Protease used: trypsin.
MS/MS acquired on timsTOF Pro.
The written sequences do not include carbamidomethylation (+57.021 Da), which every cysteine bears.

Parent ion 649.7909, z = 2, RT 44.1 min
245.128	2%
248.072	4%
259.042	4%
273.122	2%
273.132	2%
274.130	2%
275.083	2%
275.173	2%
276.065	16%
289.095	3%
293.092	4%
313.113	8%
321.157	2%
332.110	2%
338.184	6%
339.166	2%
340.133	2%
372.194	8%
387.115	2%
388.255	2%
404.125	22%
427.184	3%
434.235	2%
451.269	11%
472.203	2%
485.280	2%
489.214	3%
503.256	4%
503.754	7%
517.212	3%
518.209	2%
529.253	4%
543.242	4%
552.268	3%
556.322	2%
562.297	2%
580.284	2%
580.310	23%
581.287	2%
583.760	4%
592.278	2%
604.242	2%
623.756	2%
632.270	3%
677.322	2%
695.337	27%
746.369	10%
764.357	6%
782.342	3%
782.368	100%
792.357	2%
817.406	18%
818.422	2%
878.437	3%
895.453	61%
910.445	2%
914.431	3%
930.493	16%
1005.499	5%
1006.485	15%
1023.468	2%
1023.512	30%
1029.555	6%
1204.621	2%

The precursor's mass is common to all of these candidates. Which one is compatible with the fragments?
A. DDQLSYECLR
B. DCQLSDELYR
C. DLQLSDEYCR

The answer is B, DCQLSDELYR.

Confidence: secure, 99%
Annotated peaks: {"248.072": "a2", "276.065": "b2", "289.095": "internal CQ", "321.157": "y2-NH3", "332.110": "internal SDE", "338.184": "y2", "339.166": "y5-H2O++", "404.125": "b3", "434.235": "y3-NH3", "451.269": "y3", "489.214": "a4", "503.256": "y8-H2O++", "517.212": "b4", "562.297": "y4-H2O", "580.310": "y4", "583.760": "y9-NH3++", "592.278": "y9++", "604.242": "b5", "677.322": "y5-H2O", "695.337": "y5", "764.357": "y6-H2O", "782.368": "y6", "878.437": "y7-NH3", "895.453": "y7", "1005.499": "y8-H2O", "1006.485": "y8-NH3", "1023.512": "y8"}